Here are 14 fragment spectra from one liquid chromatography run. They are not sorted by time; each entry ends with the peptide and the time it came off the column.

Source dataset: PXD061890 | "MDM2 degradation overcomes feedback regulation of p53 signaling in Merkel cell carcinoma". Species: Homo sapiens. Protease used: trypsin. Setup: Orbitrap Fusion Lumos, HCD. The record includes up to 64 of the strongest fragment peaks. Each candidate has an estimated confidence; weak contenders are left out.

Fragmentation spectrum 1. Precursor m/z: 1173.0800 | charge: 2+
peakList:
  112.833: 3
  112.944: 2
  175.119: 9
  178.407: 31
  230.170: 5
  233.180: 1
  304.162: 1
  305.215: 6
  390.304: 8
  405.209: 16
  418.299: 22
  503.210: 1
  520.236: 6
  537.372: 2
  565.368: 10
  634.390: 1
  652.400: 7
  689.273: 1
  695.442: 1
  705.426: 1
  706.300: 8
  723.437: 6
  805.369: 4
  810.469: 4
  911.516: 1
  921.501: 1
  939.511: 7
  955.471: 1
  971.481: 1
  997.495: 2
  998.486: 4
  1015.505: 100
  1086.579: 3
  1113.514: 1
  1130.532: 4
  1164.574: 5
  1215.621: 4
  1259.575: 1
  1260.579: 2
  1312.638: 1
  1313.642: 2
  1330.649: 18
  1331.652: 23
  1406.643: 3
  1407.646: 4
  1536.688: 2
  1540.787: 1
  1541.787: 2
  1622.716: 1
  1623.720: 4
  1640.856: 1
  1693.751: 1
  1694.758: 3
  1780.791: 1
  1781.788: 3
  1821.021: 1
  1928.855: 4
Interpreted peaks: 175.119 (y1), 304.162 (y2), 305.215 (cleaved tag), 390.304 (a1), 405.209 (y3), 418.299 (b1), 503.210 (y4-NH3), 520.236 (y4), 537.372 (a2), 565.368 (b2), 634.390 (b3-H2O), 652.400 (b3), 689.273 (y6-NH3), 695.442 (a4), 705.426 (b4-H2O), 706.300 (y6), 723.437 (b4), 805.369 (y7), 810.469 (b5), 911.516 (a6), 921.501 (b6-H2O), 939.511 (b6), 997.495 (y9-H2O), 998.486 (y9-NH3), 1015.505 (y9), 1086.579 (b7), 1113.514 (y10-NH3), 1130.532 (y10), 1164.574 (parent-NH3^2+), 1215.621 (b8), 1259.575 (y11), 1260.579 (y11 13C), 1312.638 (b9-H2O), 1313.642 (b9-H2O 13C), 1330.649 (b9), 1331.652 (b9 13C), 1406.643 (y12), 1407.646 (y12 13C), 1540.787 (b11), 1622.716 (y14), 1693.751 (y15), 1780.791 (y16)
Best hit: (tmtpro)-LFSASEFEDPLVGEDTER
Estimated confidence: 0.99
Eluted at 81.7 min

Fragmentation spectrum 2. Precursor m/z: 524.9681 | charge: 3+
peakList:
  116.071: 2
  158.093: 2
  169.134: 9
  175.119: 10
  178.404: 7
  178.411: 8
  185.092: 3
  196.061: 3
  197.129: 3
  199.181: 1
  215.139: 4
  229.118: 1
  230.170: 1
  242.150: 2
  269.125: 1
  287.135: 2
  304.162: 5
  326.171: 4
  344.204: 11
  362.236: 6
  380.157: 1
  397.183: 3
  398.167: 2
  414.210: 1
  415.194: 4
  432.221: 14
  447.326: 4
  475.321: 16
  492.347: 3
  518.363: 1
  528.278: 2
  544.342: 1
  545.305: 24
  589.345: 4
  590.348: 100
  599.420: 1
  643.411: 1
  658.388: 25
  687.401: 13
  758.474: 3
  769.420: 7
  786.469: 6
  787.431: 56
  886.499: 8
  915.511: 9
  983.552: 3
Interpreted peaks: 158.093 (y1-NH3), 169.134 (internal PV-CO), 175.119 (y1), 197.129 (internal PV), 229.118 (internal LD), 242.150 (internal LQ), 287.135 (y2-NH3), 304.162 (y2), 326.171 (internal LDP), 362.236 (b1), 414.210 (y3-H2O), 415.194 (y3-NH3), 432.221 (y3), 447.326 (a2), 475.321 (b2), 528.278 (y4-NH3), 545.305 (y4), 590.348 (b3), 658.388 (y5), 687.401 (b4), 758.474 (a5), 769.420 (y6-H2O), 786.469 (b5), 787.431 (y6), 886.499 (y7), 915.511 (b6), 983.552 (y8)
Best hit: (tmtpro)-GLDPVEILQER
Estimated confidence: 0.99
Eluted at 66.5 min

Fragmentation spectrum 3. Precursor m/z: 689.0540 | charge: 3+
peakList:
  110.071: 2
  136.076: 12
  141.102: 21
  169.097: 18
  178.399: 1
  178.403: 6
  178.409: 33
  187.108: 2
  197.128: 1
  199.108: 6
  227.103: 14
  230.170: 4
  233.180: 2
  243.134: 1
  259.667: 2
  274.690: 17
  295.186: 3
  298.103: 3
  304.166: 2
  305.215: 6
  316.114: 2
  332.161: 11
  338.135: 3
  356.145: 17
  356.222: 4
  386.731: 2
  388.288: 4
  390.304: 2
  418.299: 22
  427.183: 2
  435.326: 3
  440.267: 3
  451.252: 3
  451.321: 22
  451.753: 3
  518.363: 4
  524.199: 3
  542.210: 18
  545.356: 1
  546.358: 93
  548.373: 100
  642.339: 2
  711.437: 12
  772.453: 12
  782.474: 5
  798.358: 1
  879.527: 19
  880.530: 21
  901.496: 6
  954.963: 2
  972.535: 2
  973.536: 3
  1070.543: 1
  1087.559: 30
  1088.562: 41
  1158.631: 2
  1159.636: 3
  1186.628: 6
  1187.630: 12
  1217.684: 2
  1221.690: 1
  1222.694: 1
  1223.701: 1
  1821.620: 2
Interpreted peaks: 136.076 (imm(Y)), 141.102 (internal PA-CO), 169.097 (internal PA), 197.128 (internal VP), 199.108 (internal PE-CO), 227.103 (internal PE), 274.690 (y2^2+), 298.103 (internal EAD-H2O), 305.215 (cleaved tag), 316.114 (internal EAD), 332.161 (internal PAY), 338.135 (internal PEE-H2O), 356.145 (internal PEE), 356.222 (y3^2+), 390.304 (a1), 418.299 (b1), 427.183 (internal PEEA), 440.267 (y5^2+), 451.321 (y1), 518.363 (a2), 542.210 (internal PEEAD), 546.358 (b2), 548.373 (y2), 711.437 (y3), 772.453 (b4), 782.474 (y4), 879.527 (y5), 880.530 (y5 13C), 901.496 (b5), 972.535 (b6), 1070.543 (b7-NH3), 1087.559 (b7), 1158.631 (a8), 1186.628 (b8)
Best hit: (tmtpro)-LQPEEADVPAYPK(tmtpro)
Estimated confidence: 0.99
Eluted at 42.2 min

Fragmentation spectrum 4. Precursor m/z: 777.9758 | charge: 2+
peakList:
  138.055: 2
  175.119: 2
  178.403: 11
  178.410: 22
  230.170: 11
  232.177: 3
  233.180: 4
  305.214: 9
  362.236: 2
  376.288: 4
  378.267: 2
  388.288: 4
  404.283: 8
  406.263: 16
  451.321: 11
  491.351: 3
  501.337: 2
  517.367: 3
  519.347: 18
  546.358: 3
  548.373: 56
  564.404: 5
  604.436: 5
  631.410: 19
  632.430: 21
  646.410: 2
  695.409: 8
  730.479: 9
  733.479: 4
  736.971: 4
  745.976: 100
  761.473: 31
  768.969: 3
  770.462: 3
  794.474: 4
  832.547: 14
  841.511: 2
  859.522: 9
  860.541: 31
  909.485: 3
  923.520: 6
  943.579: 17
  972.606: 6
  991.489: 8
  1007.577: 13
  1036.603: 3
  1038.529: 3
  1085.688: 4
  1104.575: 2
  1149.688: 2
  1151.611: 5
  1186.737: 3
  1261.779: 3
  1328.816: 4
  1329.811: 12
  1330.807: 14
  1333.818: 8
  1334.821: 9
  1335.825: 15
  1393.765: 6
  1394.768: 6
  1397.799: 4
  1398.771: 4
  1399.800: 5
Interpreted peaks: 305.214 (cleaved tag), 378.267 (a1), 406.263 (b1), 451.321 (y1), 491.351 (a2), 501.337 (b2-H2O), 519.347 (b2), 548.373 (y2), 604.436 (a3), 631.410 (y3-CH4SO), 632.430 (b3), 695.409 (y3), 730.479 (y4-CH4SO), 733.479 (a4), 745.976 (parent-CH4SO^2+), 761.473 (b4), 768.969 (parent-H2O^2+), 794.474 (y4), 832.547 (a5), 859.522 (y5-CH4SO), 860.541 (b5), 923.520 (y5), 943.579 (b6-CH4SO), 972.606 (y6-CH4SO), 1007.577 (b6), 1036.603 (y6), 1085.688 (y7-CH4SO), 1149.688 (y7)
Best hit: (tmtpro)-TLIEVM(ox)PK(tmtpro)
Estimated confidence: 0.99
Eluted at 43.5 min

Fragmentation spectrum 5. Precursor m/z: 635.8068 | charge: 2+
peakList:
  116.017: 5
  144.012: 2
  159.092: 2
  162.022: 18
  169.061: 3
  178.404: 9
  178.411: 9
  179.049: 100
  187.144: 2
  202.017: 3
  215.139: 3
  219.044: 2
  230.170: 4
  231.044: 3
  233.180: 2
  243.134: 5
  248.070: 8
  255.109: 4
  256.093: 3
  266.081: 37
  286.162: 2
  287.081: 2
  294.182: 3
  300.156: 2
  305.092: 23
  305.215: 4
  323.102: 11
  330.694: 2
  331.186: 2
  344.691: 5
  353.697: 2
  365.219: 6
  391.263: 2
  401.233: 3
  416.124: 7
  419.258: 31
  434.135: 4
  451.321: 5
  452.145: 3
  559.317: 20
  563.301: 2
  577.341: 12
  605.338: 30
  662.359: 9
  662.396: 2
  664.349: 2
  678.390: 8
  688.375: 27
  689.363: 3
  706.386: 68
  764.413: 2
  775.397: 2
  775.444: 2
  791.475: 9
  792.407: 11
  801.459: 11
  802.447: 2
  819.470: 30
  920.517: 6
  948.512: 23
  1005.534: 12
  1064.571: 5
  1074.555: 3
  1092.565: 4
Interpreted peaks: 159.092 (imm(W)), 179.049 (y1), 187.144 (internal TL-CO), 215.139 (internal TL), 243.134 (internal LE), 248.070 (y2-H2O), 266.081 (y2), 300.156 (internal LEG), 305.092 (y3-H2O), 305.215 (cleaved tag), 323.102 (y3), 391.263 (a1), 419.258 (b1), 434.135 (y4-H2O), 452.145 (y4), 577.341 (a2), 605.338 (b2), 678.390 (a3), 688.375 (b3-H2O), 689.363 (b3-NH3), 706.386 (b3), 791.475 (a4), 801.459 (b4-H2O), 802.447 (b4-NH3), 819.470 (b4), 920.517 (a5), 948.512 (b5), 1005.534 (b6), 1064.571 (a7), 1074.555 (b7-H2O), 1092.565 (b7)
Best hit: (tmtpro)-NWTLEGSC(cam)
Estimated confidence: 0.99
Eluted at 33.3 min

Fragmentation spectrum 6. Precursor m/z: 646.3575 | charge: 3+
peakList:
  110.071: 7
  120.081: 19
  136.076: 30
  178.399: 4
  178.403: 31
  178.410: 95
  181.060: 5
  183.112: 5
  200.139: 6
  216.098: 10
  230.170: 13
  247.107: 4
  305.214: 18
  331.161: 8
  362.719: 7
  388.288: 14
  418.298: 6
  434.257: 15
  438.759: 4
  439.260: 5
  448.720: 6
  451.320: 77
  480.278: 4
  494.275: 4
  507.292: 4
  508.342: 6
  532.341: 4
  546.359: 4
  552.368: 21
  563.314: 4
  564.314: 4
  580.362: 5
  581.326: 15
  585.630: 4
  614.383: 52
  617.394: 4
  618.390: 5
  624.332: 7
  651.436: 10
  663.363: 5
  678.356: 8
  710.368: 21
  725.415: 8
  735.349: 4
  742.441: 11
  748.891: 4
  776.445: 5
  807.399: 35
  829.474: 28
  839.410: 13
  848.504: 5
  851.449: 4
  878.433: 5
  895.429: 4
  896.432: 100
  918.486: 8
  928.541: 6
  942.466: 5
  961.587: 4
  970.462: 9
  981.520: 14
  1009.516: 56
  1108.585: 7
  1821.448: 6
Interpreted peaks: 120.081 (imm(F)), 136.076 (imm(Y)), 216.098 (internal SQ), 305.214 (cleaved tag), 434.257 (b1), 451.320 (y1), 563.314 (b2-H2O), 581.326 (b2), 614.383 (y2), 710.368 (b3), 725.415 (y3-NH3), 742.441 (y3), 829.474 (y4), 839.410 (b4), 896.432 (b5), 928.541 (y5), 981.520 (a6), 1009.516 (b6), 1108.585 (b7)
Best hit: (tmtpro)-EFEEGLVSQYK(tmtpro)
Estimated confidence: 0.99
Eluted at 48.1 min

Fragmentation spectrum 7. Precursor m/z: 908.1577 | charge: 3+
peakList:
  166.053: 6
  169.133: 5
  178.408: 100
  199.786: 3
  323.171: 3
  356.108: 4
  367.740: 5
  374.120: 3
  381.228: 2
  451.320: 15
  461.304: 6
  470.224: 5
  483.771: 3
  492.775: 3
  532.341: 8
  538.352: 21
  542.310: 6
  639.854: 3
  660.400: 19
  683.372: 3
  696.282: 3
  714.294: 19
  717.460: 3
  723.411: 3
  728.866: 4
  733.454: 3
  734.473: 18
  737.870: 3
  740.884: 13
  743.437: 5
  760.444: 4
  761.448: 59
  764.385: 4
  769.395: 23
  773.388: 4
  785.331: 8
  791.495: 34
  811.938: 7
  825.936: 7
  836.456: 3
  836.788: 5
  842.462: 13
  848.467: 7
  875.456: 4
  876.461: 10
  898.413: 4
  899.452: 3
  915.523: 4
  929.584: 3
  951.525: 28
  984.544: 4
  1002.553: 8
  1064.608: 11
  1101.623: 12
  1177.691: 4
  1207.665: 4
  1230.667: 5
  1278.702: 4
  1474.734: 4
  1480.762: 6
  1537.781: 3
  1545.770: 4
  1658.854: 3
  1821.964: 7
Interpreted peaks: 356.108 (internal EED-H2O), 367.740 (y4^2+), 374.120 (internal EED), 451.320 (y1), 461.304 (b2), 470.224 (internal PGSVE), 532.341 (b3), 538.352 (y2), 660.400 (b4), 733.454 (a5), 734.473 (y4), 743.437 (b5-H2O), 761.448 (b5), 791.495 (y5), 915.523 (b7), 951.525 (y6), 984.544 (b8-H2O), 1002.553 (b8), 1064.608 (y7), 1101.623 (b9), 1177.691 (y8), 1230.667 (b10), 1474.734 (b12), 1545.770 (b13), 1658.854 (b14)
Best hit: (tmtpro)-GVAQTPGSVEEDALLC(cam)GPVSK(tmtpro)
Estimated confidence: 0.99
Eluted at 58.2 min

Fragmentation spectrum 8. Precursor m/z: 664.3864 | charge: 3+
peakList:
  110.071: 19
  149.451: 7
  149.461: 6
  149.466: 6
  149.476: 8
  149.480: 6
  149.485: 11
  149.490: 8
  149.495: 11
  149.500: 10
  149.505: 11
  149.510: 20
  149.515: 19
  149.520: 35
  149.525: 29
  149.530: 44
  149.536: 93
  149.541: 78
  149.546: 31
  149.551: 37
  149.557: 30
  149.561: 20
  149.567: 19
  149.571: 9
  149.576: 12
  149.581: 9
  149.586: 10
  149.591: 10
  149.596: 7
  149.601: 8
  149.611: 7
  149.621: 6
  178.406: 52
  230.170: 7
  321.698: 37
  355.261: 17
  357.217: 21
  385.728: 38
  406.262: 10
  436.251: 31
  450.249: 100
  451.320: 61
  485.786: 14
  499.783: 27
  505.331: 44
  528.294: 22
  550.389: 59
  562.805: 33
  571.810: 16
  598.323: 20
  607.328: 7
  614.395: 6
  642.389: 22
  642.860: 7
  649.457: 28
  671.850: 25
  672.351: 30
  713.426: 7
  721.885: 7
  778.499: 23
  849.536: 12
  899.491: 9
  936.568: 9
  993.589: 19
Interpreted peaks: 110.071 (imm(H)), 321.698 (b3^2+), 357.217 (b4^2+), 385.728 (b5^2+), 406.262 (b1), 450.249 (b6^2+), 451.320 (y1), 499.783 (b7^2+), 505.331 (b2), 528.294 (b8^2+), 550.389 (y2), 562.805 (b9-H2O^2+), 571.810 (b9^2+), 598.323 (b10-H2O^2+), 607.328 (b10^2+), 614.395 (a3), 642.389 (b3), 649.457 (y3), 671.850 (b11^2+), 672.351 (b11^2+ 13C), 713.426 (b4), 778.499 (y4), 849.536 (y5), 899.491 (b6), 936.568 (y6), 993.589 (y7)
Best hit: (tmtpro)-TVHAGEVGSAEVVK(tmtpro)
Estimated confidence: 0.99
Eluted at 21.5 min

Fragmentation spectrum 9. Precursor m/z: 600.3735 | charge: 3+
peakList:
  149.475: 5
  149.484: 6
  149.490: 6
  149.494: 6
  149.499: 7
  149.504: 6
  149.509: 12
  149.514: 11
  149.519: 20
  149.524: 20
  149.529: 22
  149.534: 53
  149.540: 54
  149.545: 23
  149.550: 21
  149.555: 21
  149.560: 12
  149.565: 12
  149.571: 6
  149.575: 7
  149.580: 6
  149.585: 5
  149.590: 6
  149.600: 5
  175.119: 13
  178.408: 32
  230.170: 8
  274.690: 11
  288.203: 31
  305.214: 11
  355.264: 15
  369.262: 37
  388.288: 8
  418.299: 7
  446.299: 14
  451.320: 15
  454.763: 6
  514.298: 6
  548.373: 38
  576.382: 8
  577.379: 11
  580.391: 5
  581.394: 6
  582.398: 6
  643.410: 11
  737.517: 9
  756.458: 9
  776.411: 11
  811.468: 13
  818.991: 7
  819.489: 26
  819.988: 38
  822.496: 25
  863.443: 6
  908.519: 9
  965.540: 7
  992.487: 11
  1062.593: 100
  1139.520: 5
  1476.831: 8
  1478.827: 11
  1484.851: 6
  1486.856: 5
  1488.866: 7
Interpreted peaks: 175.119 (y1), 288.203 (y2), 305.214 (cleaved tag), 369.262 (b1^2+), 446.299 (b3^2+), 454.763 (y8^2+), 514.298 (y4), 643.410 (b7^2+), 737.517 (b1), 756.458 (b9^2+), 811.468 (y7), 908.519 (y8), 965.540 (y9), 1062.593 (y10)
Best hit: (tmtpro)-K(tmtpro)PGPPLSPEIR
Estimated confidence: 0.99
Eluted at 30.4 min

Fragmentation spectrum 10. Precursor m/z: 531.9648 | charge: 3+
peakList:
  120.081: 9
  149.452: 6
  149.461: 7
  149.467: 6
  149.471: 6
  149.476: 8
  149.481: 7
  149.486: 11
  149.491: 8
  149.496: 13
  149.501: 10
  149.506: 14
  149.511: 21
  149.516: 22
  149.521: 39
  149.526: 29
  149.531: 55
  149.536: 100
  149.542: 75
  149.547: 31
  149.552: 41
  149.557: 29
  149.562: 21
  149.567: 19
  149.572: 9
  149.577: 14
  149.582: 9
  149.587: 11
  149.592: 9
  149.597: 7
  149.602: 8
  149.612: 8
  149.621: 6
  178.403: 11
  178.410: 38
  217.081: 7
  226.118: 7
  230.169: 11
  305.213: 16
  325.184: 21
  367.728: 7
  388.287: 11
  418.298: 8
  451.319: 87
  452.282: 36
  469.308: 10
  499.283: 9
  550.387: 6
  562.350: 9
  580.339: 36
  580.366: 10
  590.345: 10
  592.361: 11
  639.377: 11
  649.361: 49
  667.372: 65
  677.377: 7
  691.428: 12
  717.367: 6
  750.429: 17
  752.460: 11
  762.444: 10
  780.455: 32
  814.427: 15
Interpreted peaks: 120.081 (imm(F)), 305.213 (cleaved tag), 451.319 (y1), 452.282 (b1), 562.350 (y2-H2O), 580.339 (b2), 580.366 (y2), 639.377 (a3), 649.361 (b3-H2O), 667.372 (b3), 750.429 (y4-CH4SO), 752.460 (a4), 762.444 (b4-H2O), 780.455 (b4), 814.427 (y4)
Best hit: (tmtpro)-FQSLM(ox)SEK(tmtpro)
Estimated confidence: 0.99
Eluted at 31.9 min

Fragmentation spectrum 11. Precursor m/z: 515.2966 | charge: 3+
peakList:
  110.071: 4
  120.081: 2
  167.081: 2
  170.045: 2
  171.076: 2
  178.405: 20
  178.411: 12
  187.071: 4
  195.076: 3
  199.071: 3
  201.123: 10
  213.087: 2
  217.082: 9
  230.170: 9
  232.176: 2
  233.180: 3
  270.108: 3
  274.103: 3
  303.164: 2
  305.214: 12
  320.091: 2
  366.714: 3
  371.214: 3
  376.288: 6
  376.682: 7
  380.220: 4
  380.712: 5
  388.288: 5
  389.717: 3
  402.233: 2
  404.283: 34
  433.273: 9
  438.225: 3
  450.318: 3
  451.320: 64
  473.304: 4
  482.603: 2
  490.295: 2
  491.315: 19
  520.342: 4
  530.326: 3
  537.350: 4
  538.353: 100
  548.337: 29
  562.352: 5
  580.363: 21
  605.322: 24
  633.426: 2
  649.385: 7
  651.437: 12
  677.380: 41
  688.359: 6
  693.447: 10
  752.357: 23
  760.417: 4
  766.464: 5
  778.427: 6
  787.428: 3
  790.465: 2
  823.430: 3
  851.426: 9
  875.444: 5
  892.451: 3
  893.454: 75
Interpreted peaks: 187.071 (internal GE), 199.071 (internal TD-H2O), 201.123 (internal LS), 217.082 (internal TD), 274.103 (internal SGE), 305.214 (cleaved tag), 376.288 (a1), 404.283 (b1), 451.320 (y1), 473.304 (b2-H2O), 491.315 (b2), 520.342 (a3), 530.326 (b3-H2O), 538.353 (y2), 548.337 (b3), 633.426 (y3-H2O), 649.385 (a4), 651.437 (y3), 677.380 (b4), 760.417 (b5-H2O), 766.464 (y4), 778.427 (b5), 875.444 (b6-H2O), 893.454 (b6)
Best hit: (tmtpro)-VSGETDLSK(tmtpro)
Estimated confidence: 0.90
Eluted at 20.5 min

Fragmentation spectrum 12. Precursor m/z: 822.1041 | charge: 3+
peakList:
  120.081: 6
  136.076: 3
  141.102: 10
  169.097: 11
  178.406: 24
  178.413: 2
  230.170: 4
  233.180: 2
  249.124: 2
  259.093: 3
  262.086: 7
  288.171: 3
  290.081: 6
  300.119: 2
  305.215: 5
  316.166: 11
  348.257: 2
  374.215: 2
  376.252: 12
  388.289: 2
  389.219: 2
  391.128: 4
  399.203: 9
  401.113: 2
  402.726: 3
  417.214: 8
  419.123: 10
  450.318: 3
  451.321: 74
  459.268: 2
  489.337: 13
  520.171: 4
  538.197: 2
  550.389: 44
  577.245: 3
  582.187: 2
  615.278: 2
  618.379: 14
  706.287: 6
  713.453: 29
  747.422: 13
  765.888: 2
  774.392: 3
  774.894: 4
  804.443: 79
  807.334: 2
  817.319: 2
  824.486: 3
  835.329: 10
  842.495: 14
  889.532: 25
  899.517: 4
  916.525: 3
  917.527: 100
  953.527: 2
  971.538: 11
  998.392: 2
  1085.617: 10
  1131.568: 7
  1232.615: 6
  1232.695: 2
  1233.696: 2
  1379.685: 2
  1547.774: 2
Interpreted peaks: 120.081 (imm(F)), 136.076 (imm(Y)), 141.102 (internal PA-CO), 169.097 (internal PA), 249.124 (internal FT), 259.093 (internal EE), 262.086 (internal TC(cam)), 290.081 (internal C(cam)E), 305.215 (cleaved tag), 316.166 (internal PAF), 348.257 (a1), 376.252 (b1), 391.128 (internal TC(cam)E), 401.113 (internal C(cam)EE-H2O), 417.214 (internal PAFT), 419.123 (internal C(cam)EE), 451.321 (y1), 489.337 (b2), 520.171 (internal TC(cam)EE), 538.197 (internal FTC(cam)E), 550.389 (y2), 577.245 (internal PAFTC(cam)), 582.187 (internal C(cam)EEY), 618.379 (b3), 706.287 (internal PAFTC(cam)E), 713.453 (y3), 747.422 (b4), 774.392 (y10^2+), 774.894 (y10^2+ 13C), 804.443 (b5), 824.486 (y4-H2O), 842.495 (y4), 889.532 (a6), 899.517 (b6-H2O), 917.527 (b6), 953.527 (y5-H2O), 971.538 (y5), 1085.617 (b8), 1131.568 (y6), 1232.615 (y7), 1232.695 (b9), 1233.696 (b9 13C), 1379.685 (y8), 1547.774 (y10)
Best hit: (tmtpro)-AIEEGIPAFTC(cam)EEYVK(tmtpro)
Estimated confidence: 0.99
Eluted at 68.7 min

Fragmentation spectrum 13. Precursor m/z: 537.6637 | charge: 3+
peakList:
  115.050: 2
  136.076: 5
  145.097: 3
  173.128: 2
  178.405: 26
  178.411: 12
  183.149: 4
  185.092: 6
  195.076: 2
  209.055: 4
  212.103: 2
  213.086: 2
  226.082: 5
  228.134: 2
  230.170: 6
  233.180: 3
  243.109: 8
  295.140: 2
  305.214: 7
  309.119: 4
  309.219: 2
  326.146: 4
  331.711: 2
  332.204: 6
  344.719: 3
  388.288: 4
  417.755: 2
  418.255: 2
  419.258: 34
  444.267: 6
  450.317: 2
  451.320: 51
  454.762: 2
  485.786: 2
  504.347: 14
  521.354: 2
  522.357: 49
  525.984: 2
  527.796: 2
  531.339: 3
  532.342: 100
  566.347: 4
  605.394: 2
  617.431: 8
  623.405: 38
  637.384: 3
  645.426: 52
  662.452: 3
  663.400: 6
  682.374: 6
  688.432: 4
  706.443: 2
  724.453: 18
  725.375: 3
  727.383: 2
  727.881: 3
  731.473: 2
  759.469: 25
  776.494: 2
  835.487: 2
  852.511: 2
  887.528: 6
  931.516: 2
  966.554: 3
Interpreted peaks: 228.134 (internal IN), 243.109 (internal NQ), 305.214 (cleaved tag), 417.755 (y5-H2O^2+), 418.255 (y5-H2O^2+ 13C), 419.258 (b1), 451.320 (y1), 504.347 (a2), 522.357 (y2), 532.342 (b2), 605.394 (y3-H2O), 617.431 (a3), 623.405 (y3), 645.426 (b3), 706.443 (y4-H2O), 724.453 (y4), 731.473 (a4), 759.469 (b4), 835.487 (y5-NH3), 852.511 (y5), 887.528 (b5), 966.554 (y6)
Best hit: (tmtpro)-NLINQTTAK(tmtpro)
Estimated confidence: 0.99
Eluted at 26.8 min

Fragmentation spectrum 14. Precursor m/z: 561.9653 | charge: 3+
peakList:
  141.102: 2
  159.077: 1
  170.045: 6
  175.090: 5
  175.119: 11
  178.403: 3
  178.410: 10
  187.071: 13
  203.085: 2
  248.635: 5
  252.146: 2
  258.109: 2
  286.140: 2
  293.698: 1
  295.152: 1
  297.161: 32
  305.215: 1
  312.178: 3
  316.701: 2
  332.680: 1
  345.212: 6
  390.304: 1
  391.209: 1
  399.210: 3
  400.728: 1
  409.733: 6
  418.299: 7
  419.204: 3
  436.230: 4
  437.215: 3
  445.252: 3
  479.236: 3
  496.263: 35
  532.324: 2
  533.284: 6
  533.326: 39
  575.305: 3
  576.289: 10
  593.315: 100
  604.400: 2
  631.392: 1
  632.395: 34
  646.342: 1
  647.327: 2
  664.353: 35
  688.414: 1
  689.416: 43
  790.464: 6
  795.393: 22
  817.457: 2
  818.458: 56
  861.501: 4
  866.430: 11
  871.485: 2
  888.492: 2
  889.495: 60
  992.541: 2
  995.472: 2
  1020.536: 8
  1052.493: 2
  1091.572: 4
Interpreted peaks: 159.077 (internal GE-CO), 175.090 (internal AM-CO), 175.119 (y1), 187.071 (internal GE), 203.085 (internal AM), 248.635 (y4^2+), 258.109 (internal GEA), 286.140 (internal VGE), 295.152 (y2-NH3), 297.161 (y5^2+), 305.215 (cleaved tag), 312.178 (y2), 332.680 (y6^2+), 390.304 (a1), 399.210 (y3), 418.299 (b1), 419.204 (internal PPSH), 479.236 (y4-NH3), 496.263 (y4), 533.326 (b2), 575.305 (y5-H2O), 576.289 (y11^2+), 593.315 (y5), 604.400 (a3), 632.395 (b3), 646.342 (y6-H2O), 647.327 (y6-NH3), 664.353 (y6), 689.416 (b4), 790.464 (a5), 795.393 (y7), 818.458 (b5), 861.501 (a6), 866.430 (y8), 871.485 (b6-H2O), 889.495 (b6), 992.541 (a7), 995.472 (y9), 1020.536 (b7), 1052.493 (y10), 1091.572 (b8)
Best hit: (tmtpro)-LDVGEAMAPPSHR
Estimated confidence: 0.99
Eluted at 29.0 min